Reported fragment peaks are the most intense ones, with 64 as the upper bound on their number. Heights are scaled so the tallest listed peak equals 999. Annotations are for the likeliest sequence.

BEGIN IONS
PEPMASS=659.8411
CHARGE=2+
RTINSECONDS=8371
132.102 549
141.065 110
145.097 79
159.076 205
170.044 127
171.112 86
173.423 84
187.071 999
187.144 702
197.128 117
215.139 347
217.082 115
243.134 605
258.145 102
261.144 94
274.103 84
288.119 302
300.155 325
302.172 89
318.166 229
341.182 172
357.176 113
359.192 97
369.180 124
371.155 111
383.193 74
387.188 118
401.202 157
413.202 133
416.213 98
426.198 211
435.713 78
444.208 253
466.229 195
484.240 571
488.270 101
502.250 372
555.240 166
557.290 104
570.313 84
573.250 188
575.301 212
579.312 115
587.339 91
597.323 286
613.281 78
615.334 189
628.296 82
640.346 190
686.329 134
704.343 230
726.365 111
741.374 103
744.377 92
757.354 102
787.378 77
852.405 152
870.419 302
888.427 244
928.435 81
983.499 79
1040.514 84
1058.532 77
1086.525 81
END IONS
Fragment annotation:
ion	m/z
y1	132.102
GE-28 internal	159.076
GL internal	171.112
GE internal	187.071
a2	187.144
b2-18	197.128
b2	215.139
SE internal	217.082
y2-18	243.134
SGL internal	258.145
y2	261.144
ESG internal	274.103
SEA internal	288.119
y3-18	300.155
b3	302.172
y3	318.166
GLGE internal	357.176
IESG internal	387.188
LSEA internal	401.202
b4-18	413.202
b5-18	484.240
y5	488.270
b5	502.250
y6-18	557.290
y6	575.301
a6	587.339
b6-18	597.323
b6	615.334
y7-18	686.329
y7	704.343
b7-18	726.365
b7	744.377
b9-18	870.419
b9	888.427
b10-18	983.499
b11	1058.532
y11-18	1086.525
Proposed sequence: TLSEAIESGLGEL
Match confidence: 99%
Modified residues: none
Molecular formula: C56H95N13O23
Precursor mass error: +1.0 ppm
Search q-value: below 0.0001
From protein: Phosphocarrier, HPr family (CLOSTASPAR_02284, C0CZ57)
Precursor neutral mass: 1317.668 Da
Order not shown by the fragments: T1-L2, E4-A5

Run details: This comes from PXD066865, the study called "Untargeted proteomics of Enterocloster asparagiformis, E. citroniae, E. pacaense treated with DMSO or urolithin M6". Recorded for this sample: material: cell lysate; treatment: vehicle (DMSO); time: 4 h. Proteins were digested with trypsin. The mass spectrometer used for acquisition was Orbitrap Fusion.